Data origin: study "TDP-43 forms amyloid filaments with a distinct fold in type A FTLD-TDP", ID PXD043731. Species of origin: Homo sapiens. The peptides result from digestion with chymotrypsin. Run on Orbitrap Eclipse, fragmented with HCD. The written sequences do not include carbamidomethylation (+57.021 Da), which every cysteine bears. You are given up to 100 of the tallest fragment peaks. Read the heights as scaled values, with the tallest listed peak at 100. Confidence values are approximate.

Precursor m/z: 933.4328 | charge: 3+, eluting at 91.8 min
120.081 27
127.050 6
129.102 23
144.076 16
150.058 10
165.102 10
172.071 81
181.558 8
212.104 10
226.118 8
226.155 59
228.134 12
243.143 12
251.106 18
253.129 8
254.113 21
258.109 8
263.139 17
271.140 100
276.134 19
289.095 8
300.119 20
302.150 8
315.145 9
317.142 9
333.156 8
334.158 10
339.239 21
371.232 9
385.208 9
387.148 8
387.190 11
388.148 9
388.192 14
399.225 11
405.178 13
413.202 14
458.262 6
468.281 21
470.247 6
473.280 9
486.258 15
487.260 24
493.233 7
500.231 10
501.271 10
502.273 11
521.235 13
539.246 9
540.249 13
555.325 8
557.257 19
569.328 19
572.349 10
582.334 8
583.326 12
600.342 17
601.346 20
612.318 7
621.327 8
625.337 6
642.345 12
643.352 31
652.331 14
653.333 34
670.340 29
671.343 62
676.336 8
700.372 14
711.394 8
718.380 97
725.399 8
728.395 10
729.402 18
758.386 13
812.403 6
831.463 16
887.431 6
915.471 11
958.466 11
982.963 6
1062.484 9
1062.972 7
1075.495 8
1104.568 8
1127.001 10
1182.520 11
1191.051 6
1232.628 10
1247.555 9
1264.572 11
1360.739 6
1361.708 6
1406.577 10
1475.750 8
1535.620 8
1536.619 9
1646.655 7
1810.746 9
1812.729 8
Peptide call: NGVFQECCQAEDKGACLLPKIETM
P(correct): 0.90
Other possibilities: nothing close
Chemical formula: C116H188N32O40S4 | Calculated monoisotopic mass: 2797.2543 Da | Error: +7.9 ppm | Share of listed intensity explained: 39% | Cleavages seen: 14 of 23 | Observed mass: 2797.277 Da | Specificity: one end was not made by the enzyme | Stretches of unproven order: N1-G2, F4-Q5, C7-E11, G14-A15, C16-L17, I21-E22
Peak annotations: immonium F at 120.081, a2 at 144.076, y1 at 150.058, b2 at 172.071, a3 at 243.143, y2 at 251.106, b3-H2O at 253.129, b3-NH3 at 254.113, b3 at 271.140, internal GAC at 289.095, internal LPK at 339.239, internal KIE at 371.232, internal FQE at 405.178, internal PKIE at 468.281, y4 at 493.233, internal PKIET at 569.328, y5 at 621.327, y6-H2O at 700.372, y6 at 718.380, y7 at 831.463, y18++ at 1062.484, y9 at 1104.568, y19++ at 1127.001, y20-NH3++ at 1182.520, y11 at 1232.628, y21++ at 1264.572, y12 at 1360.739, y13 at 1475.750